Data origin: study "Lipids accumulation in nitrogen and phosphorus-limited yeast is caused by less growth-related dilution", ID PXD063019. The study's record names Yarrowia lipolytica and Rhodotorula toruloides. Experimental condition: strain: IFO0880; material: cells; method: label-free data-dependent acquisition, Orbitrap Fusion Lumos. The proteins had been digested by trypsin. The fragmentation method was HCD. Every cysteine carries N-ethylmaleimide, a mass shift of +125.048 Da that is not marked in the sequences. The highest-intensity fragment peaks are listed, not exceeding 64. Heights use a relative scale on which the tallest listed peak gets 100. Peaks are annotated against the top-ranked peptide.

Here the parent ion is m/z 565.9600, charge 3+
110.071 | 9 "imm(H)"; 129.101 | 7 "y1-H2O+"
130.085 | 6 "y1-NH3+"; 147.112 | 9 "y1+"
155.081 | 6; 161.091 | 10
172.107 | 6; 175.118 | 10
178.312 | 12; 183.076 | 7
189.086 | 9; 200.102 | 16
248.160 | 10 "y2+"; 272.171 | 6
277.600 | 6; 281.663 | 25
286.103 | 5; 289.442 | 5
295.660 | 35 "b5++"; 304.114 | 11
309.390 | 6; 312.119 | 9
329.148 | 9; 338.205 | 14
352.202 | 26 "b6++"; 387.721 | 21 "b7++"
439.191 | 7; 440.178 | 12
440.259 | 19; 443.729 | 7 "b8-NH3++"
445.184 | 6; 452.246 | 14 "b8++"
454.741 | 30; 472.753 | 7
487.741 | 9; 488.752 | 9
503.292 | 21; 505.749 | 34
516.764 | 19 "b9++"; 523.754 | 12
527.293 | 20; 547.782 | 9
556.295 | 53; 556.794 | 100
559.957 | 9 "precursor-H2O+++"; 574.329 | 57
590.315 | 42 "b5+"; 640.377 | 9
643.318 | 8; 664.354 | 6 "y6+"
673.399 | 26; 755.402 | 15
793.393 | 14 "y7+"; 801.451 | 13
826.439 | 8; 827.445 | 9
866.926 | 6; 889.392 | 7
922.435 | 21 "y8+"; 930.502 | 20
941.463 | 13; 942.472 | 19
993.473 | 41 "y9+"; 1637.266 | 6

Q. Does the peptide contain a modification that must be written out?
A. None.

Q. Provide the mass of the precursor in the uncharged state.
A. That works out to 1694.858 Da: (m/z − 1.00728) × 3.

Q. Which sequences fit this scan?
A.
1) ARPQHIAEEVTSETK, probability 99%

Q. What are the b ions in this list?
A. b5, b6, b7, b8 and b9.

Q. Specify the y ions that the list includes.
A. y1, y2, y6, y7, y8 and y9.